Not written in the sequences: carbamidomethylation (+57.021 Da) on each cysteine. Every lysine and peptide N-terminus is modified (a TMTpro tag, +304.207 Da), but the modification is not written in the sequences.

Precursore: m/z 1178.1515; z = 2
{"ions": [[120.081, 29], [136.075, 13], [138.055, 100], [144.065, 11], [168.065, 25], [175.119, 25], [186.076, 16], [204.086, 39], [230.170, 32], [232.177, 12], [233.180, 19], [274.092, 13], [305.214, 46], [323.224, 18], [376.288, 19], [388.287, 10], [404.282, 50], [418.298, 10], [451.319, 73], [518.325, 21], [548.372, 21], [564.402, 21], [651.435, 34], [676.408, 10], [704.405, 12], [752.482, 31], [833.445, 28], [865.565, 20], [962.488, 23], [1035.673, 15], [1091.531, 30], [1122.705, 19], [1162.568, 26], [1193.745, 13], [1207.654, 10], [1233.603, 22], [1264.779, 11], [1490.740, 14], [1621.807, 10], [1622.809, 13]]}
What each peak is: y1 +K (451.319) | y2 +L (564.402) | y3 +S (651.435) | y4 +T (752.482) | y5 +L (865.565) | y7 +GL (1035.673) | y8 +S (1122.705) | y9 +A (1193.745) | y10 +A (1264.779) | b1 +V (404.282) | b2 +N (518.325) | b3 +W (704.405) | b4 +E (833.445) | b5 +E (962.488) | b6 +E (1091.531) | b7 +A (1162.568) | b8 +A (1233.603) | b11 +SGL (1490.740) | a1 (376.288) | a3 (676.408) | tag ion (305.214)
Match: VNWEEEAASGLLTSLK
Confidence: secure
Other candidates: none found
PTMs: only the fixed ones
Elemental formula: C93[13C]14H173N21[15N]4O33
Monoisotopic mass: 2354.2979 Da
Bonds covered: 14 of 15
Organism: Homo sapiens
Precursor neutral mass: 2354.288 Da
Residues the ladder does not order: G10-L11

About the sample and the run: This sample is of Homo sapiens origin. Digestion enzyme: trypsin. Spectra were recorded on Orbitrap Exploris 480 using HCD fragmentation.